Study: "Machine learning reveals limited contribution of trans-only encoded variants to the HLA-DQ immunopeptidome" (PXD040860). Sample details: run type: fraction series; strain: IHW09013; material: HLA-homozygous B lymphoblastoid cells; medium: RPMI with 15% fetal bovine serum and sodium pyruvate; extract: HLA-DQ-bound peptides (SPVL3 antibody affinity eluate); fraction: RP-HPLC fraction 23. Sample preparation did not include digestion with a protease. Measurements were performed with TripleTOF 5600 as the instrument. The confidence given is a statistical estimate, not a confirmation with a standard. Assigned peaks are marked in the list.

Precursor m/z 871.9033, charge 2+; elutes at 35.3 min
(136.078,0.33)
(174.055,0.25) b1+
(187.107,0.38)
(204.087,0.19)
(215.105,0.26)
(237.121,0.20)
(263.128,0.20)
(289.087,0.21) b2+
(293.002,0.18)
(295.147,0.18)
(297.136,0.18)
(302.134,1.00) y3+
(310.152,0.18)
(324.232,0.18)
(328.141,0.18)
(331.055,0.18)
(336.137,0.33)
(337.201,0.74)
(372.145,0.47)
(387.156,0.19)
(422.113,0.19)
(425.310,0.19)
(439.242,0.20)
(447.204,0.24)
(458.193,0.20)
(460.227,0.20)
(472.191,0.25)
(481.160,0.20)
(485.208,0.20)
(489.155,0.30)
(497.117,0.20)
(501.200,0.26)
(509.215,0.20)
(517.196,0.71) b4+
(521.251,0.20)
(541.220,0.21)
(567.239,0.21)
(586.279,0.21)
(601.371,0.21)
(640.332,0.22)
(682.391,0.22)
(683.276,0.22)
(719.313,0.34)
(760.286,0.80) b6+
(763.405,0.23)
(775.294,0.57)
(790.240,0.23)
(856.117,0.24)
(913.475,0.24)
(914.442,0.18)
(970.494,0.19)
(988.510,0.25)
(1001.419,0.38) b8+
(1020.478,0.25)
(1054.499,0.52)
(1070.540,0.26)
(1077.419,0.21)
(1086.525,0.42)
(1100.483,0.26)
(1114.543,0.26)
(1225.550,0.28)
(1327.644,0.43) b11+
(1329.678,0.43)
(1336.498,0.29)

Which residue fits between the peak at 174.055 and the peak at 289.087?
The spacing comes out at 115.032. That corresponds to aspartate (D), residue mass 115.027.

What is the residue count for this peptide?
Length: 15 residues.

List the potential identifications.
[+42.0106]-MDVENEQILNVNPAD
Posterior probability: 99%
Close rivals: none

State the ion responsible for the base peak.
Ion y3+ is the peak at m/z 302.134: the last 3 residues (PAD), charge 1+.

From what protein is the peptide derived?
Programmed cell death protein 4 (PDCD4, Q53EL6), residues 1 to 15.